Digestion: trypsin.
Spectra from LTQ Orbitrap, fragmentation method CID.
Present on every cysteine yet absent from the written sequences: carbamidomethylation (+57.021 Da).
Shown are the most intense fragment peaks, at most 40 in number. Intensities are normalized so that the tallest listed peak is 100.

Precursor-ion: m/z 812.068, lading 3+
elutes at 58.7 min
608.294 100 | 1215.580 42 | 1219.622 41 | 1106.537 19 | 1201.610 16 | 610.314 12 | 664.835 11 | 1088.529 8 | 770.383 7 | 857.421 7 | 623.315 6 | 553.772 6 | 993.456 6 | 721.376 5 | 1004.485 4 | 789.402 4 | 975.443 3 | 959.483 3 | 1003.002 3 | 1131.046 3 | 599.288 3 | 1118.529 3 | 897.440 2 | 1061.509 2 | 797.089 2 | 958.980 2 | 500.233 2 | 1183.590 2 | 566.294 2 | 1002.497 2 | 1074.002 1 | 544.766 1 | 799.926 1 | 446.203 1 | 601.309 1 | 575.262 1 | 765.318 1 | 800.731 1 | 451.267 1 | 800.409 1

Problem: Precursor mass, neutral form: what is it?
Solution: The neutral mass is 2433.182 Da, from (m/z − 1.00728) × 3.

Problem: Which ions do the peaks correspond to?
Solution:
int. PGGFS: 446.20
y3: 451.27
b5-H2O: 500.23
y4: 566.29
b6: 575.26
y11-H2O++: 599.29
y11++: 608.29
y5: 623.32
y12++: 664.84
y13++: 721.38
y6: 770.38
y7: 857.42
y18++: 958.98
y18++ 13C: 959.48
b10-H2O: 975.44
b10: 993.46
y19++: 1002.50
y19++ 13C: 1003.00
y8: 1004.49
y9: 1061.51
b11-H2O: 1088.53
b11: 1106.54
y10: 1118.53
b12-H2O: 1201.61
y11: 1215.58
b12: 1219.62

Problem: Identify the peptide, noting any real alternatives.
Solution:
1) ETSLSGFDGVLIPGGFSFGDYLR (high, 99%)

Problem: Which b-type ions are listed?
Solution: b6, b10, b11 and b12.